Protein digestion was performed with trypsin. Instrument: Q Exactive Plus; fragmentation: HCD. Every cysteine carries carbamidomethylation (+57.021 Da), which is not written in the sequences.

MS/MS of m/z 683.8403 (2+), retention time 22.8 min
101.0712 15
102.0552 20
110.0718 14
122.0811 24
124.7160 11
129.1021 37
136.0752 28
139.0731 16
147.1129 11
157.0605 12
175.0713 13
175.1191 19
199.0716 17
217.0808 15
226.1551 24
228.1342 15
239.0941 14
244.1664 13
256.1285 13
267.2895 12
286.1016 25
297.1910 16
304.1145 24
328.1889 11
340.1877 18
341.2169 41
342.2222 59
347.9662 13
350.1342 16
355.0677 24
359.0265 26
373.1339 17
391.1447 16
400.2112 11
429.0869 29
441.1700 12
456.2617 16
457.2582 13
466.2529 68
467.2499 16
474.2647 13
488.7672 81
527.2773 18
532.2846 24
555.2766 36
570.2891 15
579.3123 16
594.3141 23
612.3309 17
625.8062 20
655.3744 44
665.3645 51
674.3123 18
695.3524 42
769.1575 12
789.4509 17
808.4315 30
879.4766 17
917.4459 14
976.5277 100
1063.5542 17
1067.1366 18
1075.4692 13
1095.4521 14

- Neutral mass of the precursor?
  1365.666 Da, calculated as (m/z − 1.00728) × 2.

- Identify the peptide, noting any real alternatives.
  SSESPALTQPHGR
Reliability: 0.99

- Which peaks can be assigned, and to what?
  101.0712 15 imm Q
102.0552 20 imm E
110.0718 14 imm H
122.0811 24 unknown
124.7160 11 unknown
129.1021 37 unknown
136.0752 28 unknown
139.0731 16 unknown
147.1129 11 unknown
157.0605 12 b2-H2O
175.0713 13 b2
175.1191 19 y1
199.0716 17 unknown
217.0808 15 unknown
226.1551 24 unknown
228.1342 15 unknown
239.0941 14 unknown
244.1664 13 unknown
256.1285 13 internal-SPA
267.2895 12 unknown
286.1016 25 b3-H2O
297.1910 16 unknown
304.1145 24 b3
328.1889 11 unknown
340.1877 18 unknown
341.2169 41 unknown
342.2222 59 unknown
347.9662 13 unknown
350.1342 16 unknown
355.0677 24 unknown
359.0265 26 unknown
373.1339 17 b4-H2O
391.1447 16 b4
400.2112 11 unknown
429.0869 29 unknown
441.1700 12 unknown
456.2617 16 unknown
457.2582 13 unknown
466.2529 68 y4
467.2499 16 unknown
474.2647 13 unknown
488.7672 81 y9++
527.2773 18 unknown
532.2846 24 y10++
555.2766 36 unknown
570.2891 15 unknown
579.3123 16 unknown
594.3141 23 y5
612.3309 17 unknown
625.8062 20 unknown
655.3744 44 unknown
665.3645 51 unknown
674.3123 18 unknown
695.3524 42 y6
769.1575 12 unknown
789.4509 17 unknown
808.4315 30 y7
879.4766 17 y8
917.4459 14 unknown
976.5277 100 y9
1063.5542 17 y10
1067.1366 18 unknown
1075.4692 13 unknown
1095.4521 14 unknown

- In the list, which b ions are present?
  b2, b3 and b4.

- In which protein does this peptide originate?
  GST C-terminal domain-containing protein (AXG93_1748s1060, A0A176VKD6), residues 398 to 410.